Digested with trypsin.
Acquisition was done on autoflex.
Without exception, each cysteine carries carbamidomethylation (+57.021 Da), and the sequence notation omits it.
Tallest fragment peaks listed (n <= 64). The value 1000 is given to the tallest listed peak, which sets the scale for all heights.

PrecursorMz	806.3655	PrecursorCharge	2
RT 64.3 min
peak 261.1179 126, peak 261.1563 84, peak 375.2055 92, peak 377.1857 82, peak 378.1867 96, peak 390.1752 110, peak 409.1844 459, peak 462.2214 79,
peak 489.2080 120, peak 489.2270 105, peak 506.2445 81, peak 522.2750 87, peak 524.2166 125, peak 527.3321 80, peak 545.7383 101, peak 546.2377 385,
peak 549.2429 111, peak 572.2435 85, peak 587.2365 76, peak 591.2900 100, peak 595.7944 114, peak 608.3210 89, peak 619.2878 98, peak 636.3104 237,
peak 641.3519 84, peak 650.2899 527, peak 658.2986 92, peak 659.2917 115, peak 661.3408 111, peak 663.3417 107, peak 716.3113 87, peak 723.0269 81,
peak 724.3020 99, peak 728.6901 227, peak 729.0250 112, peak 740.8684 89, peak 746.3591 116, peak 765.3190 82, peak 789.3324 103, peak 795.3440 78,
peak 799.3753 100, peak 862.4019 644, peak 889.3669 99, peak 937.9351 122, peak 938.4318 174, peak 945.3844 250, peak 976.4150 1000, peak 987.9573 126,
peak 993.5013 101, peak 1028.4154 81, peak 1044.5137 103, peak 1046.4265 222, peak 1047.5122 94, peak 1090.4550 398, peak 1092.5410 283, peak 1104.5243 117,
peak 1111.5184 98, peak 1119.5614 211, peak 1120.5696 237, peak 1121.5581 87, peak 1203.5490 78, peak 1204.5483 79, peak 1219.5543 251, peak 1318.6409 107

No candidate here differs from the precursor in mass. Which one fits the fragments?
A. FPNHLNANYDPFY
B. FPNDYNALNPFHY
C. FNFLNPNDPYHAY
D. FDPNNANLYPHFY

It is C, FNFLNPNDPYHAY. b and y ions matched: 1 for A, 0 for B, 10 for C and 0 for D.

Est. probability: 99%
Ion assignments: y3 = 390.1752, b3 = 409.1844, b4 = 522.2750, y9++ = 545.7383, a5 = 608.3210, b5-NH3 = 619.2878, b5 = 636.3104, y5 = 650.2899, internal-PNDPYH = 724.3020, y6 = 765.3190, y8 = 976.4150, y9 = 1090.4550, y10 = 1203.5490, b10-H2O = 1204.5483